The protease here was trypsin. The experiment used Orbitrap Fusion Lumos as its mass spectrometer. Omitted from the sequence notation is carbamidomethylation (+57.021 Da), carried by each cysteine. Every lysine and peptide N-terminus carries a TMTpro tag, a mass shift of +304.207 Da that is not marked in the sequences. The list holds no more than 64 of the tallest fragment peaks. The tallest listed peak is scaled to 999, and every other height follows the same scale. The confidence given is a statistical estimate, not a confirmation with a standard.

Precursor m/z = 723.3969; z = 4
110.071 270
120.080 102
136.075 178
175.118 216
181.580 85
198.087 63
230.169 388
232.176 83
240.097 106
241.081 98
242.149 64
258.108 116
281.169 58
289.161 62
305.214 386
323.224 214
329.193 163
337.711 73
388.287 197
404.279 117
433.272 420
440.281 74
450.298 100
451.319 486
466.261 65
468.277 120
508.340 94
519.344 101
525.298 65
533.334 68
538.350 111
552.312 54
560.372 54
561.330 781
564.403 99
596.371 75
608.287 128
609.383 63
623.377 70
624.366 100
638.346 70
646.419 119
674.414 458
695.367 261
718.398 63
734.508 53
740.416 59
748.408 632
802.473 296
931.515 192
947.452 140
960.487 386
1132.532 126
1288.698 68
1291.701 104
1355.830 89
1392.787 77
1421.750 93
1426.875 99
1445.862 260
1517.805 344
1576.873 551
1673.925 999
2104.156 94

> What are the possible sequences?
QQLQEQSAPPSKPDGQLQFR - 0.99

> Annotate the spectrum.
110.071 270 none
120.080 102 F immonium
136.075 178 none
175.118 216 y1
181.580 85 none
198.087 63 none
230.169 388 none
232.176 83 none
240.097 106 internal QE-H2O
241.081 98 none
242.149 64 internal QL
258.108 116 internal QE
281.169 58 none
289.161 62 none
305.214 386 intact tag
323.224 214 none
329.193 163 none
337.711 73 none
388.287 197 none
404.279 117 none
433.272 420 b1
440.281 74 none
450.298 100 none
451.319 486 none
466.261 65 none
468.277 120 none
508.340 94 none
519.344 101 none
525.298 65 none
533.334 68 a2
538.350 111 none
552.312 54 none
560.372 54 none
561.330 781 b2
564.403 99 none
596.371 75 none
608.287 128 none
609.383 63 none
623.377 70 none
624.366 100 none
638.346 70 none
646.419 119 a3
674.414 458 b3
695.367 261 none
718.398 63 none
734.508 53 none
740.416 59 y10++
748.408 632 y6
802.473 296 b4
931.515 192 b5
947.452 140 none
960.487 386 y8
1132.532 126 none
1288.698 68 none
1291.701 104 none
1355.830 89 none
1392.787 77 y9
1421.750 93 none
1426.875 99 none
1445.862 260 none
1517.805 344 none
1576.873 551 y11
1673.925 999 y12
2104.156 94 none